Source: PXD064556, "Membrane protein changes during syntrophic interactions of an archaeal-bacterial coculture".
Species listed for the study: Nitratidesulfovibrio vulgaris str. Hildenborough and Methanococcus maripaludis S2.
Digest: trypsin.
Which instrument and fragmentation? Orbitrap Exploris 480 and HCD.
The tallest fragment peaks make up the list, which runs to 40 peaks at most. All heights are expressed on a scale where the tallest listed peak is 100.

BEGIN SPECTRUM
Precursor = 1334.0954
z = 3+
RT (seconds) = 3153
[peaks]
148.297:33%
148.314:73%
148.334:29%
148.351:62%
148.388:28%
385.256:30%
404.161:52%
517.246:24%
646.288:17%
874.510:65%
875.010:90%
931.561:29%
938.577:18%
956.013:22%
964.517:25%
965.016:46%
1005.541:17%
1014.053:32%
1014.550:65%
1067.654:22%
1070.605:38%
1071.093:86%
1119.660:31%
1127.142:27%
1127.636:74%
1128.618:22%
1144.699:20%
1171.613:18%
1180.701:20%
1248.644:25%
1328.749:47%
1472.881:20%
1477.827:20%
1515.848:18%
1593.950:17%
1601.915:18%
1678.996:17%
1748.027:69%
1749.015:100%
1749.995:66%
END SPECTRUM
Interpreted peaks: {"385.256": "y3", "404.161": "b4", "517.246": "b5", "646.288": "b6", "874.510": "y15++", "875.010": "y15++ isotope", "938.577": "y8", "956.013": "b18-NH3++", "964.517": "b18++", "965.016": "b18++ isotope", "1005.541": "b19-NH3++", "1014.053": "b19++", "1014.550": "b19++ isotope", "1070.605": "b20++", "1127.142": "b21++", "1171.613": "b11", "1180.701": "y10", "1748.027": "y15", "1749.995": "b32-H2O++"}
Leading candidate: MSNAIEGLNKLKEVADTIVIIPNDKLLEIVQNVPLR, probability 90%
Modifications: none; Molecular formula: C178H307N47O54S; Mass error: +5.0 ppm; Matched intensity: 48%; Cleavages seen: 11 of 35; Protein match: Cell division protein FtsZ (ftsZ, Q6LXB6); Residues: 168-203; Species: Methanococcus maripaludis; Neutral mass: 3999.264 Da; Residues the ladder does not order: M1-A4, G7-L11, K12-I18, P22-L26, L27-E28, I29-V33, P34-R36